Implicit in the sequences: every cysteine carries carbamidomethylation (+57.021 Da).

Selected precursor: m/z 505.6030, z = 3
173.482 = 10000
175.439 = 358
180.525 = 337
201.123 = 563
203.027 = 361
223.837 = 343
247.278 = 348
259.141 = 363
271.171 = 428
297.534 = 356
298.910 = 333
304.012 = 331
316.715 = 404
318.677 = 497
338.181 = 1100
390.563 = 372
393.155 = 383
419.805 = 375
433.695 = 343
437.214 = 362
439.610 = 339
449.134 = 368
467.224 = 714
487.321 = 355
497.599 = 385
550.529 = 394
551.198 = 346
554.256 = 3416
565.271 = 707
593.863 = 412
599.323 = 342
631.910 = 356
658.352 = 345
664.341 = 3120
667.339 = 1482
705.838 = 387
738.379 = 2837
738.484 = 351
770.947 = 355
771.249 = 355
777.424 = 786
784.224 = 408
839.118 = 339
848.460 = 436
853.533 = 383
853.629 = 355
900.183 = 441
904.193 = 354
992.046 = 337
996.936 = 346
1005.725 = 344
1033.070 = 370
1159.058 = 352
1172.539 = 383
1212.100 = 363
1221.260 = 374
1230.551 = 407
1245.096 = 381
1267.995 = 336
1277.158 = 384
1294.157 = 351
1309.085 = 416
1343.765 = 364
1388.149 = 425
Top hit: DLAHQVIALSEYR
Probability correct: 0.99
PTMs: none | Chemical formula: C67H107N19O21 | Theoretical neutral mass: 1513.7889 Da | Precursor mass error: -1.1 ppm | Intensity explained: 35% | Protein: Nop domain-containing protein (CHLRE_10g441400v5, A0A2K3DAI9) | Position in protein: 255-267 | Precursor neutral mass: 1513.787 Da
Interpreted peaks: y4+ = 554.256, b6+ = 664.341, y6+ = 738.379, y5+ = 667.339, y2+ = 338.181, b7+ = 777.424, y3+ = 467.224, b5+ = 565.271, a2+ = 201.123, b8+ = 848.460, b4+ = 437.214, y10-H2O++ = 599.323

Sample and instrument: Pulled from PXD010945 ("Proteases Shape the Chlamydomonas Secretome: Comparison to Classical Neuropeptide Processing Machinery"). This sample is of Chlamydomonas reinhardtii origin. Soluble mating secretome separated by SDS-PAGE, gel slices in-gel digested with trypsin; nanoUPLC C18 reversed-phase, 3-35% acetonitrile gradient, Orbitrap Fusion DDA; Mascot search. The proteins underwent trypsin digestion. Instrument: Orbitrap Fusion; fragmentation: HCD.